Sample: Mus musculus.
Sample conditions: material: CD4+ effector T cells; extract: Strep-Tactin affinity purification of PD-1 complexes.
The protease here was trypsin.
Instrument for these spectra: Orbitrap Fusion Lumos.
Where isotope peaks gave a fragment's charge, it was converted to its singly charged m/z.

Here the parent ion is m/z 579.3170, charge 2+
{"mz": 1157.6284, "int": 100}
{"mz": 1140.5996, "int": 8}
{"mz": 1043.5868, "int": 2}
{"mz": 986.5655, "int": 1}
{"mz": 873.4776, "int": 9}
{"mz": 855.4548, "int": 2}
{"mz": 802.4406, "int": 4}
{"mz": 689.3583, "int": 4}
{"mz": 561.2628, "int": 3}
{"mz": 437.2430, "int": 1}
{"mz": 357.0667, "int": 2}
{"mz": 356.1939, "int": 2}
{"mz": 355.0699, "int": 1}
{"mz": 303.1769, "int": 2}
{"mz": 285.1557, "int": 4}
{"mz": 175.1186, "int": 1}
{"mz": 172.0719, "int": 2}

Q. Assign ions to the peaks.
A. {"175.1186": "y1", "303.1769": "y2", "561.2628": "y4", "689.3583": "y5", "802.4406": "y6", "873.4776": "y7", "437.2430": "y7²⁺", "986.5655": "y8", "1043.5868": "y9", "172.0719": "b2", "285.1557": "b3", "356.1939": "b4", "855.4548": "b8", "1157.6284": "parent"}

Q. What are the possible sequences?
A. NGLALKEEQR (99%)

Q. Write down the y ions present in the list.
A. y1, y2, y4, y5, y6, y7, y8 and y9.

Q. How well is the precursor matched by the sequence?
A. From the calculated m/z, 579.3173, an error of -0.5 ppm follows.

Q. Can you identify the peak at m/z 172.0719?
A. What appears at m/z 172.0719 is b2, namely the first 2 residues (NG), charge 1+.

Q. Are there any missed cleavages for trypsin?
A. The missed-cleavage count is 1, with no cut after K6.